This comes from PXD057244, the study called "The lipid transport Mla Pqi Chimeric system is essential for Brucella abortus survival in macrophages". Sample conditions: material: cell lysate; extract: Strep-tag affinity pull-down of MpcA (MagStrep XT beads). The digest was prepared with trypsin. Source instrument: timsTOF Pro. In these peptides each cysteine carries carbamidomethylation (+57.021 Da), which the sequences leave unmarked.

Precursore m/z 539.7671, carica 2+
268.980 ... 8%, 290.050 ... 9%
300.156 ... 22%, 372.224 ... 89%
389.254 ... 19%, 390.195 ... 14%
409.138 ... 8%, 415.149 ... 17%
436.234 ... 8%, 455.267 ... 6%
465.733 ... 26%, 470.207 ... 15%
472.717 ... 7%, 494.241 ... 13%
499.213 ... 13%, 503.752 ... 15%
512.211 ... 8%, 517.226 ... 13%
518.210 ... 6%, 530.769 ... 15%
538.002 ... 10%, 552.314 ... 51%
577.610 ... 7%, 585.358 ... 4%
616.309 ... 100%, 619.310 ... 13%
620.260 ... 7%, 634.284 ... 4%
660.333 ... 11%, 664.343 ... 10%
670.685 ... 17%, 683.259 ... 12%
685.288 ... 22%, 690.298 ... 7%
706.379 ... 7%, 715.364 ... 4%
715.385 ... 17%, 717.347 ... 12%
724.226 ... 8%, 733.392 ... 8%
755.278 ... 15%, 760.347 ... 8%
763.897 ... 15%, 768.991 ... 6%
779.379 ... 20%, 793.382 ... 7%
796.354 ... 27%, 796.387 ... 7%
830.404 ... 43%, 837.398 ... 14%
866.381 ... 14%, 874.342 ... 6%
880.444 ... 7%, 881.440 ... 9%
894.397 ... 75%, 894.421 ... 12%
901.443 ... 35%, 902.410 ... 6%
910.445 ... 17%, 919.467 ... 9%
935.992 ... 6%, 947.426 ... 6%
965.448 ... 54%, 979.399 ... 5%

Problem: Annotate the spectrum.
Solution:
y3 +PQK	372.224
y5 +PM(ox)	616.309
y6 +Y	779.379
y6^2	390.195
y7 +D	894.397
y8 +A	965.448
b3 +IAD	300.156
y5-64	552.314
y7-64	830.404
y8-64	901.443
y8-18	947.426
precursor-18^2	530.769
internal PM(ox)PQ	470.207

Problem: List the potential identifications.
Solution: IADYPM(ox)PQK
Estimated probability: 0.99

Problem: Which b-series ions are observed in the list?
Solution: b3.